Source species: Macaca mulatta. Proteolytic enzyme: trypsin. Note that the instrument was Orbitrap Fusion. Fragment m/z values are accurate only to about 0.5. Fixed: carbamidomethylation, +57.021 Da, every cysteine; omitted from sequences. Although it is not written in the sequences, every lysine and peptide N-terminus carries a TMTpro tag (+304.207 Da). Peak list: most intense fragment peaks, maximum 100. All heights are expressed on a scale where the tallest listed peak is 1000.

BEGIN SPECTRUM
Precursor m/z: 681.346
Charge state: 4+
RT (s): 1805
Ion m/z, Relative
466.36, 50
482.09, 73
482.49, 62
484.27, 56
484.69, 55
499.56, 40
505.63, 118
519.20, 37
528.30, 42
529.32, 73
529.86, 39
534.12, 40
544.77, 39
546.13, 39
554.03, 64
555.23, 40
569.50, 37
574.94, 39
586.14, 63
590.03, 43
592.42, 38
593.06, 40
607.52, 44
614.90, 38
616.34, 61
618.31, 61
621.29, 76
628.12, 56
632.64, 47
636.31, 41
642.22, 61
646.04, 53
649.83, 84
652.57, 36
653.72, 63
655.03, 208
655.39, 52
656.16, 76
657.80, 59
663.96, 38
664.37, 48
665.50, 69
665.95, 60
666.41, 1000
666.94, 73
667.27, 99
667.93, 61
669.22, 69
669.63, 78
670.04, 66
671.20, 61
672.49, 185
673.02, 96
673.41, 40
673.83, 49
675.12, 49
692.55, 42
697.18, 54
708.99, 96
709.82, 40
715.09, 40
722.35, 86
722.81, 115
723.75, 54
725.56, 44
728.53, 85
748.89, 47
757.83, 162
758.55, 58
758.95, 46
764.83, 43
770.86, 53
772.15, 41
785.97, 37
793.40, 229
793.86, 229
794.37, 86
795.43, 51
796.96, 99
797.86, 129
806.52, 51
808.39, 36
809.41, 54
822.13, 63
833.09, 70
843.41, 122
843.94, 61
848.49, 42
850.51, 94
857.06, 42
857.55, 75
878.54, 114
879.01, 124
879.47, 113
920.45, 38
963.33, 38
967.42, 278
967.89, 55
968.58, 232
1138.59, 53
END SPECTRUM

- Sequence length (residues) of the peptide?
  Residue count: 26.

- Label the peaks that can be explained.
  y7: 728.53
y10: 967.42
b12++: 722.81
b13++: 757.83
b14++: 793.86
b15++: 843.41
b16++: 878.54

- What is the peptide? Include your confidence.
  ERQPDGTPGGSGAAVAPAAGQGSHSR
Probability: 99%

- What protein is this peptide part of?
  Polypeptide N-acetylgalactosaminyltransferase (GALNT10, F7BKN0), residues 33 to 58.

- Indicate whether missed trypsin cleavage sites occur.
  1 left uncut: after R2.

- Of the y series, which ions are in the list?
  y7 and y10.

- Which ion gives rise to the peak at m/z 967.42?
  The peak at m/z 967.42 is y10: the last 10 residues (PAAGQGSHSR), charge 1+.